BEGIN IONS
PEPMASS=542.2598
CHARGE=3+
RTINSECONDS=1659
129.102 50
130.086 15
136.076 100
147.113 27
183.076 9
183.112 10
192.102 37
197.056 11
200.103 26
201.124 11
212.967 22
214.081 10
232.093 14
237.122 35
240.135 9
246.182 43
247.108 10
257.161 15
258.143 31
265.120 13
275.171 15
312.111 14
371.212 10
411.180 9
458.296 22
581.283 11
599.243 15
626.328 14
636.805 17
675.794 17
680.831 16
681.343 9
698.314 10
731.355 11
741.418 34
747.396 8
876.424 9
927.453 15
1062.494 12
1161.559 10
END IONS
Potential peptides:
#1 HC(+71.04)VMGVTEAHVDQK	98%
Modified residues: propionamide on C2
Precursor error: +4.8 ppm
Bond coverage: 7 of 13
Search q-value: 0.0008
Marked peaks:
  129.102 y1-H2O
  130.086 y1-NH3
  147.113 y1
  257.161 y2-H2O
  258.143 y2-NH3
  275.171 y2
  312.111 b2
  411.180 b3
  599.243 b5
  626.328 y5
  675.794 b12^2
  698.314 b6
  927.453 y8

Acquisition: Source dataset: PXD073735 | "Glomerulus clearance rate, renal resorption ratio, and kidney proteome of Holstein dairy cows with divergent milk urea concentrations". The sample originates from Bos taurus. The peptides result from digestion with trypsin. Spectrometer: Q Exactive HF.